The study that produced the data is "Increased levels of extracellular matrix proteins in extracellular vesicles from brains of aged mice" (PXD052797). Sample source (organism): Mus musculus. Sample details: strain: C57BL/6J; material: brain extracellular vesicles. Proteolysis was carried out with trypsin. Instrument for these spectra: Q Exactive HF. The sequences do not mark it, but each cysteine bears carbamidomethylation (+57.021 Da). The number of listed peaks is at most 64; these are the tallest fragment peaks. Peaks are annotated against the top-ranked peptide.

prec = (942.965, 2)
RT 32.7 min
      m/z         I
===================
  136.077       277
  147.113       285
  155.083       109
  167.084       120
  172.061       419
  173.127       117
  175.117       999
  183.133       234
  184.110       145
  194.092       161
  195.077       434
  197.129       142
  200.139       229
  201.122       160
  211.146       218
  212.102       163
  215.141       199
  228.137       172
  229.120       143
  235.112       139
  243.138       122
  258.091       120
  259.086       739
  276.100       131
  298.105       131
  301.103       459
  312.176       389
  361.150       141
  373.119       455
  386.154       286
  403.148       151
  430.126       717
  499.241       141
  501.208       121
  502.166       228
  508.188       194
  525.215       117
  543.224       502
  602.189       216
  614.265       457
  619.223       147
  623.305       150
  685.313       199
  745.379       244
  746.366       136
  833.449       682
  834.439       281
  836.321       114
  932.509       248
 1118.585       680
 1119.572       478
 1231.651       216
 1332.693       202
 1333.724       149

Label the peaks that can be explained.
m/z 175.117: y1
m/z 623.305: y5
m/z 833.449: y7
m/z 932.509: y8
m/z 1118.585: y10
m/z 1231.651: y11
m/z 1332.693: y12
m/z 276.100: b2
m/z 212.102: b2-CH4SO
m/z 258.091: b2-H2O
m/z 373.119: b3-NH3
m/z 136.077: immonium Y

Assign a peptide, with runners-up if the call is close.
QM[Oxidation]NYTIGEVPISFVDR
Posterior probability: 99%